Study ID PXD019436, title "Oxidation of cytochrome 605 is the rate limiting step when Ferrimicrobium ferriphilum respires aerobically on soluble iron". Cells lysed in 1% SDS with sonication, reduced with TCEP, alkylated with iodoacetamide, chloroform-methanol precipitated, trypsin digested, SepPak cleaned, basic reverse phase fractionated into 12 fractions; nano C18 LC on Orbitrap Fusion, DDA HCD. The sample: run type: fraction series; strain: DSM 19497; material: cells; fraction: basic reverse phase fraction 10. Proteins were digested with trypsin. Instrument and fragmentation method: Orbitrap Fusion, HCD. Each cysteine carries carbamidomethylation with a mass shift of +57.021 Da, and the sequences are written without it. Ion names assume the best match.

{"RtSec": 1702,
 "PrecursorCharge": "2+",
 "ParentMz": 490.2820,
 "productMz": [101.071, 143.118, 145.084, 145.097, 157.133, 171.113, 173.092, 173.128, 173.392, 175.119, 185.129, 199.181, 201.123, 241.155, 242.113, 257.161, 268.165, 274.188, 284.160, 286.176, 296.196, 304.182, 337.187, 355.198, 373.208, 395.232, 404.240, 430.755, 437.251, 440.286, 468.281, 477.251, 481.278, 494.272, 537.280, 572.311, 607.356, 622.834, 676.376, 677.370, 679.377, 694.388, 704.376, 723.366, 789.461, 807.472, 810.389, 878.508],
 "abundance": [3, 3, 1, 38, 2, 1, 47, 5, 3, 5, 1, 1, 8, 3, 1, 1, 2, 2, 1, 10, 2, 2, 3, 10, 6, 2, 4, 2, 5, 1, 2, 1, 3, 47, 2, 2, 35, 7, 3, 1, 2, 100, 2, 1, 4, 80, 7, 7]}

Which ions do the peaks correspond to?
m/z 175.119: y1+ +R
m/z 274.188: y2+ +V
m/z 437.251: y3+ +Y
m/z 494.272: y4+ +G
m/z 607.356: y5+ +L
m/z 304.182: y5++
m/z 694.388: y6+ +S
m/z 807.472: y7+ +L
m/z 404.240: y7++
m/z 878.508: y8+ +A
m/z 173.092: b2+ +TA
m/z 286.176: b3+ +L
m/z 373.208: b4+ +S
m/z 257.161: y2-NH3+
m/z 676.376: y6-H2O+
m/z 789.461: y7-H2O+
m/z 395.232: y7-H2O++
m/z 430.755: y8-H2O++
m/z 268.165: b3-H2O+
m/z 355.198: b4-H2O+
m/z 468.281: b5-H2O+
m/z 145.097: a2+
m/z 481.278: precursor-H2O++
m/z 143.118: internal LG-CO
m/z 157.133: internal AL-CO
m/z 171.113: internal LG
m/z 173.128: internal LS-CO
m/z 185.129: internal AL
m/z 201.123: internal LS

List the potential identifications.
TALSLGYVR
ID confidence: 99%
Alternatives: none in contention

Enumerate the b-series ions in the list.
b2, b3 and b4.

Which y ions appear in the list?
y1, y2, y3, y4, y5, y6, y7 and y8.

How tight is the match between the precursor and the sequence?
Since the calculated m/z is 490.2822, the error works out to -0.4 ppm.